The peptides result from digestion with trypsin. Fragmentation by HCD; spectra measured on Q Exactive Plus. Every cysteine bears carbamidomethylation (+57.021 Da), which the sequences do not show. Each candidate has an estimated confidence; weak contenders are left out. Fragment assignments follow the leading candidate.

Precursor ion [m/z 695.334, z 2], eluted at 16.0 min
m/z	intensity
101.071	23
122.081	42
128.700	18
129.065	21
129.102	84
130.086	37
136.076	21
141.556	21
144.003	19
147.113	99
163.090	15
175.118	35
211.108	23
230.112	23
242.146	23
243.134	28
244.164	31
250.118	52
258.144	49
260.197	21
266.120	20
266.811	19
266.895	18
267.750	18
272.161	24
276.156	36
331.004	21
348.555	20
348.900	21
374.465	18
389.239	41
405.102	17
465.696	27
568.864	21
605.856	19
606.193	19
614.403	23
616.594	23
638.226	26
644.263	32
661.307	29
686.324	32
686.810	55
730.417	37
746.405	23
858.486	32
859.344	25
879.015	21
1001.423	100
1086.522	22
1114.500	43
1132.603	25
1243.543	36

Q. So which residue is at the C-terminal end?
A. The residue is lysine (K).

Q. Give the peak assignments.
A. y1 147.113 | y2 276.156 | y3 389.239 | y7 746.405 | b5 644.263 | b7 859.344 | b8++ 465.696 | b9 1001.423 | b10 1114.500 | b11 1243.543 | y1-H2O 129.102 | y1-NH3 130.086 | y2-H2O 258.144 | p-H2O++ 686.324 | p-NH3++ 686.810 | immonium Q 101.071

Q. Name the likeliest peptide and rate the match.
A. {"RQEDDTNAALEK": "99%"}

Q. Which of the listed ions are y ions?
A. y1, y2, y3 and y7.

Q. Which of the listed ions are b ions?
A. b5, b7, b8, b9, b10 and b11.

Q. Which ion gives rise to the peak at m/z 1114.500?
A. The ion b10 accounts for m/z 1114.500: the first 10 residues (RQEDDTNAAL), charge 1+.

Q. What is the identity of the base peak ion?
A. The ion b9 accounts for m/z 1001.423: the first 9 residues (RQEDDTNAA), charge 1+.